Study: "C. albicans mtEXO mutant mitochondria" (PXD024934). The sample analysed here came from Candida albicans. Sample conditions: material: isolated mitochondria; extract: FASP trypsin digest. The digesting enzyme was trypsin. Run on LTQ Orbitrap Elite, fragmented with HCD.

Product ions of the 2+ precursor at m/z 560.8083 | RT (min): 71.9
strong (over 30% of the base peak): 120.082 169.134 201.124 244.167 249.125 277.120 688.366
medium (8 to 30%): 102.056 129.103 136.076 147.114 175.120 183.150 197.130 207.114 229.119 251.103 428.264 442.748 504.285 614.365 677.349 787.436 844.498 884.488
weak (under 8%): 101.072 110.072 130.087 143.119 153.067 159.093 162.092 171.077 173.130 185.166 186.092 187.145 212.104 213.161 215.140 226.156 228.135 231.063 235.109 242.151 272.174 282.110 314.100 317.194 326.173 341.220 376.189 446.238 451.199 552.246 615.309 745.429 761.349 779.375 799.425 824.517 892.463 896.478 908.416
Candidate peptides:
  FEVIQPYPK: very strong
Modifications: none
Calculated monoisotopic mass: 1119.5964 Da
Mass error: +5.0 ppm
Intensity explained: 42%
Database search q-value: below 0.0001
Protein match: UBX domain-containing protein (CAALFM_C406740CA, Q5A0W1)
Protein positions: 543-551
Species: Candida albicans
Peak annotations:
- 147.11: y1
- 244.17: y2
- 504.29: y4
- 745.43: y6
- 844.50: y7
- 277.12: b2
- 376.19: b3
- 129.10: y1-H2O
- 130.09: y1-NH3
- 226.16: y2-H2O
- 249.13: a2
- 341.22: int. VIQ
- 101.07: imm. Q
- 102.06: imm. E
- 120.08: imm. F
- 136.08: imm. Y